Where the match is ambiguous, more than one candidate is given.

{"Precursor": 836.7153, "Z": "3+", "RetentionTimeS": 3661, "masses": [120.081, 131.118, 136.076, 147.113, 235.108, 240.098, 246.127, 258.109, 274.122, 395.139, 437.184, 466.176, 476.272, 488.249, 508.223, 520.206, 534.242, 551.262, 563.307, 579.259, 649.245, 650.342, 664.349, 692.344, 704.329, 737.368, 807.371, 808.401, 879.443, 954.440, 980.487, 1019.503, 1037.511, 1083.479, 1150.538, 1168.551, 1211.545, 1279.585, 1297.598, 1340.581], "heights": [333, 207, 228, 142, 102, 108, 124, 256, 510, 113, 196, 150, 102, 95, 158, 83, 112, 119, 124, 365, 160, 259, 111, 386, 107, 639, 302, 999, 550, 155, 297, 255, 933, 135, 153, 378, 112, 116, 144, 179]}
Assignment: LC(+57.02)YAALDFEQEMGTAASSSSLEK
P(correct): 99%
Modified residues: carbamidomethylation on C2
Formula: C106H166N26O40S2
Explained intensity: 94%
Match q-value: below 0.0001
Annotated peaks:
y8: 808.401
y11: 1037.511
y7: 737.368
y9: 879.443
b2: 274.122
b6: 692.344
y12: 1168.551
b5: 579.259
immonium F: 120.081
b7: 807.371
y10: 980.487
y6: 650.342
int. EQ: 258.109
y11-H2O: 1019.503
immonium Y: 136.076
b3: 437.184
b11: 1340.581
b4: 508.223
b8: 954.440
y12-H2O: 1150.538
int. C(+57.02)YAA: 466.176
y13: 1297.598
y1: 147.113
b9: 1083.479
y5: 563.307
a2: 246.127
a5: 551.262
y13-H2O: 1279.585
int. C(+57.02)YA: 395.139
b10: 1211.545
a6: 664.349
int. EQ-H2O: 240.098
y14-H2O 2+: 704.329
y4: 476.272
int. YA: 235.108
int. DFEQ: 520.206

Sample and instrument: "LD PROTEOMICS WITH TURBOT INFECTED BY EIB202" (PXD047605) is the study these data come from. The sample is from Scophthalmus maximus. Recorded for this sample: material: liver lipid droplets; time: 48 hours post-injection; treatment: PBS injection (control). Protease for the digest: trypsin. Peptides were fragmented with HCD and the spectra were recorded on Q Exactive HF.